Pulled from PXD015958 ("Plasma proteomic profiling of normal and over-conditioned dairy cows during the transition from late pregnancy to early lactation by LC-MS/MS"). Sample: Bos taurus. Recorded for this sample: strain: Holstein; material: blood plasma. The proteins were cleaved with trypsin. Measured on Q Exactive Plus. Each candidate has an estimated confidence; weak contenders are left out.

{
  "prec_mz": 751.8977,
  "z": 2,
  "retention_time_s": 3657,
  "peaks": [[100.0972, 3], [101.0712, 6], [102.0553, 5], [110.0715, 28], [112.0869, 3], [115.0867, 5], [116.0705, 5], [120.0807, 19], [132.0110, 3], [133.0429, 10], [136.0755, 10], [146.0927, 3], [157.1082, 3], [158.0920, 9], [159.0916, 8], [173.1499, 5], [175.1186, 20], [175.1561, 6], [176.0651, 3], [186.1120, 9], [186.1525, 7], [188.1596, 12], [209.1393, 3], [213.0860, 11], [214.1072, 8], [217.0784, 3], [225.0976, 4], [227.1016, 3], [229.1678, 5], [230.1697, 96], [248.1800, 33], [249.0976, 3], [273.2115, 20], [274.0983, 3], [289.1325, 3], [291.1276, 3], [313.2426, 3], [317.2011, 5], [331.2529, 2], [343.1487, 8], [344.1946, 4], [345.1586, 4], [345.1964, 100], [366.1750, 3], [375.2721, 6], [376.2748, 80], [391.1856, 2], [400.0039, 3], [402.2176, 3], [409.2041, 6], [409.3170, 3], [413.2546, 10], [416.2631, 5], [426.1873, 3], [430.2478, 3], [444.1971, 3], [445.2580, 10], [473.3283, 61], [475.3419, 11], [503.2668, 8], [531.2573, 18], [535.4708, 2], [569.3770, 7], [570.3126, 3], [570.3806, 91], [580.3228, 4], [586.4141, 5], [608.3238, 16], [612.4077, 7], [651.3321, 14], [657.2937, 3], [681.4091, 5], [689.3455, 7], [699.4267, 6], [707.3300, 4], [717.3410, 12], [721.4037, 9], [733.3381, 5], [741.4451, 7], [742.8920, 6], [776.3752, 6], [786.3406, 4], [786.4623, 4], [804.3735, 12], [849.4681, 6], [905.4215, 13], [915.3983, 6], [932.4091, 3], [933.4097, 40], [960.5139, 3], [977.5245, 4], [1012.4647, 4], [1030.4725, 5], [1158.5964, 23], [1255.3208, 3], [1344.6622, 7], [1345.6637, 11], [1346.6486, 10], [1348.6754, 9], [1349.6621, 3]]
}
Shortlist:
- (tmt)-N(deam)GEWSEPPK(tmt) | 99%
PTMs: a TMT 6/10/11-plex tag on the N-terminus, deamidation on N1 and a TMT 6/10/11-plex tag on K9
Theoretical neutral mass: 1501.7819 Da
Precursor error: -0.7 ppm
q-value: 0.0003
Identified fragments: 345.1964 (b1) | 230.1697 (cleaved tag) | 570.3806 (y3) | 376.2748 (y1) | 473.3283 (y2) | 933.4097 (b6) | 1158.5964 (y8) | 531.2573 (b3) | 905.4215 (a6) | 717.3410 (b4) | 804.3735 (b5) | 503.2668 (a3) | 159.0916 (imm W) | 689.3455 (a4) | 776.3752 (a5) | 742.8920 (prec-18^2+) | 915.3983 (b6-18) | 699.4267 (y4) | 681.4091 (y4-18) | 102.0553 (imm E) | 317.2011 (a1) | 1030.4725 (b7) | 786.4623 (y5) | 1012.4647 (b7-18) | 402.2176 (b2) | 227.1016 (EP internal)